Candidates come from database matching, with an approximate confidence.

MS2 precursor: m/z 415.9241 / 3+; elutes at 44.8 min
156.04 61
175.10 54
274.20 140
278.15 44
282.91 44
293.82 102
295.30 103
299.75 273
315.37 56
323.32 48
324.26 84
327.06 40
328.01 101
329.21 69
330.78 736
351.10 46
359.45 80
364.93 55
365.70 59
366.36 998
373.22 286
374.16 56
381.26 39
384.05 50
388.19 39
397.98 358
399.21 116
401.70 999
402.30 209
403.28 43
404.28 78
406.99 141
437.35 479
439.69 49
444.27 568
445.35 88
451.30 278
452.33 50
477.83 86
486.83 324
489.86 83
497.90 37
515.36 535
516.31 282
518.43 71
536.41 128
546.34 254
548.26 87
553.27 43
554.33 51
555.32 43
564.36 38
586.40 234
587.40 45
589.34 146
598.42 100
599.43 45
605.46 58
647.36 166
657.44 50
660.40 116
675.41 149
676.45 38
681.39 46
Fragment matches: 175.10 = y1, 274.20 = y2, 373.22 = y3, 444.27 = y4, 515.36 = y5, 586.40 = y6, 293.82 = y6^2, 657.44 = y7, 518.43 = b3, 589.34 = b4, 660.40 = b5, 330.78 = b5^2, 366.36 = b6^2, 401.70 = b7^2, 437.35 = b8^2, 486.83 = b9^2, 536.41 = b10^2, 477.83 = b9-18^2, 374.16 = y3 13C, 445.35 = y4 13C, 587.40 = y6 13C
Interpretation: (tmtpro)-AAAAAAAAVVR [0.99]
Molecular formula: C48[13C]7H97N15[15N]2O15 | Error: -1.7 ppm

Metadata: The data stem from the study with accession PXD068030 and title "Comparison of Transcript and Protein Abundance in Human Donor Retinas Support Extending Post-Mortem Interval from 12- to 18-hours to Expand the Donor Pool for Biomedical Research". Organism(s): Homo sapiens. Sample details: material: retina (macular punch inferior to fovea); mixed in multiplex: post-mortem interval 12 h and 18 h, 7 donors; fraction: high pH fraction 26% acetonitrile. Peptides were produced with trypsin as the protease. Run on Orbitrap Eclipse, fragmented with CID. Fragments were measured at unit resolution, so match them within 0.5 m/z.